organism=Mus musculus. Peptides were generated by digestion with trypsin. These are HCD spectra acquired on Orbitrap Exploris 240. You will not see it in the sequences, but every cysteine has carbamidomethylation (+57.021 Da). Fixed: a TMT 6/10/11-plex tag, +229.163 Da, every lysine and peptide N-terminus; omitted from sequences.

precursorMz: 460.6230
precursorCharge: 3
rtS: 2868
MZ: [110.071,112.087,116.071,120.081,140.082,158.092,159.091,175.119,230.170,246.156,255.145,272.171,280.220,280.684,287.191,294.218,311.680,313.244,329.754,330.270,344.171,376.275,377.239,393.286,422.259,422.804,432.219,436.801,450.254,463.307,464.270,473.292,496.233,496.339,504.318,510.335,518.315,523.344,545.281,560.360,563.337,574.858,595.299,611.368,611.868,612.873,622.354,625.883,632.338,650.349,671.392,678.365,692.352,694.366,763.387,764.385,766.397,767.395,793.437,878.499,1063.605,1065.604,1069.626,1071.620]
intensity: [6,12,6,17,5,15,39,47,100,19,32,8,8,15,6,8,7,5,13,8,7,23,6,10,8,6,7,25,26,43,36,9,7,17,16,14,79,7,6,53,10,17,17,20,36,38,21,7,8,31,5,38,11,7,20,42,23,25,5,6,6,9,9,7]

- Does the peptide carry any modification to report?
  No, nothing to report.

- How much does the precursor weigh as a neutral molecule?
  The m/z less the proton mass (1.00728), all multiplied by 3, is 1378.847 Da.

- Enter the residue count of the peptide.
  The peptide is 7 residues long.

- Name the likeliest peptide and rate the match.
  KVVSFWR, probability 99%

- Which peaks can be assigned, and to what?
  {"y1": 175.119, "y4": 595.299, "y5": 694.366, "y6": 793.437, "b1(2+)": 294.218, "b3(2+)": 393.286, "b4(2+)": 436.801, "b5(2+)": 510.335, "y1-NH3": 158.092, "y2-NH3": 344.171, "immonium R-NH3": 112.087, "immonium F": 120.081, "immonium W": 159.091, "intact tag": 230.170}